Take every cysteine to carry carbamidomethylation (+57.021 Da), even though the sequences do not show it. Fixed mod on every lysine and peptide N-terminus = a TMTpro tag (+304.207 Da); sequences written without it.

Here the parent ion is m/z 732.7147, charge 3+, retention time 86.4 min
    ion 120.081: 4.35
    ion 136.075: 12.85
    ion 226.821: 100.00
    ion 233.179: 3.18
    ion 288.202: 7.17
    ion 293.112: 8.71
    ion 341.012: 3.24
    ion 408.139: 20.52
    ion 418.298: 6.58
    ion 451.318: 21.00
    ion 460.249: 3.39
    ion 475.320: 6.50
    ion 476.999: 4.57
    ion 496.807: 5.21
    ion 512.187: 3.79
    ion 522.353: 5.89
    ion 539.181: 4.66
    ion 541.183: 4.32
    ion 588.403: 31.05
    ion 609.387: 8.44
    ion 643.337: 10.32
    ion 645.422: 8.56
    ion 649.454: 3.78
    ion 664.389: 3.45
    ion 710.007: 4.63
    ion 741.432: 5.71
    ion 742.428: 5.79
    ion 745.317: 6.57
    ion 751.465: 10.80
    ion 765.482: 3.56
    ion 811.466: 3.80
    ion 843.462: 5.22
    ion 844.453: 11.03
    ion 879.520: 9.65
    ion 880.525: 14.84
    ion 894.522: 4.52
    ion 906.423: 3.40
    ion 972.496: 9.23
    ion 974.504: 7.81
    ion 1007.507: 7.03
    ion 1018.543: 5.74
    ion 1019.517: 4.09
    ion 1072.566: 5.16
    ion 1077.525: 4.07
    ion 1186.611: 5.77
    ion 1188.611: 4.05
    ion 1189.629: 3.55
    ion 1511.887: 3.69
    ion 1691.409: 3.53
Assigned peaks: y2 288.202 | b1 418.298 | y4 460.249 | y8 906.423 | b7 1007.507 | y9 1019.517 | y11 1189.629
Best hit: LMTNGGEIGLMSLDGDLR
Confidence: strong
Formula: C86[13C]7H159N23[15N]2O31S2
Theoretical neutral mass: 2195.1251 Da
Mass error: -1.3 ppm
Intensity explained: 8%
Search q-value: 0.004
Protein: AsmA-like C-terminal domain-containing protein (Bd2199, Q6ML23)
Location: 483-500
Observed mass: 2195.122 Da

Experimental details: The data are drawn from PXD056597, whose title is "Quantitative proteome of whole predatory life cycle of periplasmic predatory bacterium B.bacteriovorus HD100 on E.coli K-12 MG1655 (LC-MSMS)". The sample analysed here came from Bdellovibrio bacteriovorus HD100. Sample conditions: strain: HD100 and K-12 MG1655; material: cell pellet; genotype: wild type; medium: Ca/HEPES buffer. The sample was digested using trypsin. MS/MS acquired on Orbitrap Fusion Lumos.